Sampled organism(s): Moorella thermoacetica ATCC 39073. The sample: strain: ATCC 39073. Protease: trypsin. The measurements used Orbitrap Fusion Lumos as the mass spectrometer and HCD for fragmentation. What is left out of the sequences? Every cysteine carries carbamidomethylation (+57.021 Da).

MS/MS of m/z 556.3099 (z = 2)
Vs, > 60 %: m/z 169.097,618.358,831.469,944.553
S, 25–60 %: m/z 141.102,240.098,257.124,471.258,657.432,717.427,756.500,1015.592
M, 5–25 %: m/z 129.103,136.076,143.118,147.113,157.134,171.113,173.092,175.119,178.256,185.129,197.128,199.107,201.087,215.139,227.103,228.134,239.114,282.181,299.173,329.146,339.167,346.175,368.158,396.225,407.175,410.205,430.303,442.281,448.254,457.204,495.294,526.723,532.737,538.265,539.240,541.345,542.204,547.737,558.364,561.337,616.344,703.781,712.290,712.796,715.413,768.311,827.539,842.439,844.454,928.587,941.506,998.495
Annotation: 471.26 -> y8++, 175.12 -> y1, 715.41 -> y6, 143.12 -> a2, 844.45 -> y7, 941.51 -> y8, 616.34 -> y5, 171.11 -> b2
Potential peptides:
1) GLPEVQEALR, 0.85
Modifications: none
Formula: C48H82N14O16
Mass error: +1.7 ppm
Intensity explained: 11%
Bonds covered: 5 of 9
Observed mass: 1110.605 Da
Cleavage: one end was not made by the enzyme
Residues the ladder does not order: G1-L2, Q6-L9